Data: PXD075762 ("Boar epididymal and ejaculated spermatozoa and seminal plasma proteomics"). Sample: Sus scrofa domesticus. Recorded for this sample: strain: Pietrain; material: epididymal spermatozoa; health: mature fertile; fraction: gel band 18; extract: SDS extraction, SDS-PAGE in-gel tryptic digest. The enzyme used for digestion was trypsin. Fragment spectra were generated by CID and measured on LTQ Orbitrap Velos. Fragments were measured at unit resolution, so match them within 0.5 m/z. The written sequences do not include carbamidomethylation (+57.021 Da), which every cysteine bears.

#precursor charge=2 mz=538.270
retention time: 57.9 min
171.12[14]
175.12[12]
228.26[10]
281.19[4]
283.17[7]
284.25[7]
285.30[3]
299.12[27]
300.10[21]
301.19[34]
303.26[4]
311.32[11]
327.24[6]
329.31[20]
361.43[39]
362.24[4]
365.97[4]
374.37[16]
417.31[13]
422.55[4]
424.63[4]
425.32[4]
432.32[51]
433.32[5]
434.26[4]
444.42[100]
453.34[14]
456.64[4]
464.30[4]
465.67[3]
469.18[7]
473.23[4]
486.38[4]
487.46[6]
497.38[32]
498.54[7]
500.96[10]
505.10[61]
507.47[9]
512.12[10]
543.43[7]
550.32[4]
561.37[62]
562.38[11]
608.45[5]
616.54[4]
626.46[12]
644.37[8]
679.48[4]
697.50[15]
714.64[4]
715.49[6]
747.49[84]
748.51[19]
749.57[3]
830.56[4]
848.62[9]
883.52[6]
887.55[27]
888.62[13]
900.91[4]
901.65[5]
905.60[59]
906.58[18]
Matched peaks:
- y5, 747.49
- y4, 561.37
- y7, 905.60
- y3, 432.32
- y2, 361.43
- b5-H2O, 497.38
- y7-H2O, 887.55
- b4, 329.31
- y5 M+1, 748.51
- y7 M+1, 906.58
- y5²⁺, 374.37
- b7-H2O, 697.50
- y7²⁺, 453.34
- b2, 171.12
- y7-H2O M+1, 888.62
- y1, 175.12
- b6-H2O, 626.46
- b4-H2O, 311.32
- y4 M+1, 562.38
- b3, 228.26
- y8-H2O²⁺, 500.96
- y6, 848.62
- b6, 644.37
- b5-H2O M+1, 498.54
- y4-H2O, 543.43
- b8-H2O, 883.52
- b7, 715.49
- b8, 901.65
- y3 M+1, 433.32
- y2 M+1, 362.24
- y6-H2O, 830.56
Best match: GLGTWEAWR
Confidence in the match: very high, 99%
Modifications: none
Chemical formula: C50H70N14O13
Matched intensity: 61%
Precursor neutral mass: 1074.525 Da
Order not shown by the fragments: G1-L2